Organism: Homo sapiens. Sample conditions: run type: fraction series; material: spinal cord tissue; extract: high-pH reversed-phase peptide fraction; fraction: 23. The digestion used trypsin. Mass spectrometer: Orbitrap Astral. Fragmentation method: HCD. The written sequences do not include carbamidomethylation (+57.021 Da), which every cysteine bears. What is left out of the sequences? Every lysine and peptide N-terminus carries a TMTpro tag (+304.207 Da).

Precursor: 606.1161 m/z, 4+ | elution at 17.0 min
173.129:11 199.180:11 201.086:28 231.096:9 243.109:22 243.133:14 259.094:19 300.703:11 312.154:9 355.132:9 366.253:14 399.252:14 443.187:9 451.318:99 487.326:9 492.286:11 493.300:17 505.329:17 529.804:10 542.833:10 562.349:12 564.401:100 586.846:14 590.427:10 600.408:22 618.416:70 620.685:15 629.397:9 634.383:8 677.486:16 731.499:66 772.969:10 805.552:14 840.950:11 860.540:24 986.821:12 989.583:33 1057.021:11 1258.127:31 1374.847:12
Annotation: y1 +K = 451.318, y2 +L = 564.401, y3 +L = 677.486, y4 +Q = 805.552, b2 +LS = 505.329, b3 +L = 618.416, b4 +L = 731.499, b5 +E = 860.540, b6 +E = 989.583, b2-H2O = 487.326, b3-H2O = 600.408, a3 = 590.427, int AE = 201.086, int EE-CO = 231.096, int NQ = 243.109, int LE = 243.133, int EE = 259.094, int AENQ = 443.187
Best match: LSLLEELSLAENQLLK
Match probability: 99%
Molecular formula: C97[13C]14H191N21[15N]4O33
Precursor mass error: -1.4 ppm
Backbone bonds with an ion: 9 of 15
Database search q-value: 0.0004
Source protein: Mimecan (OGN, P20774)
Residues: 166-181
Order not shown by the fragments: L1-S2, L7-N12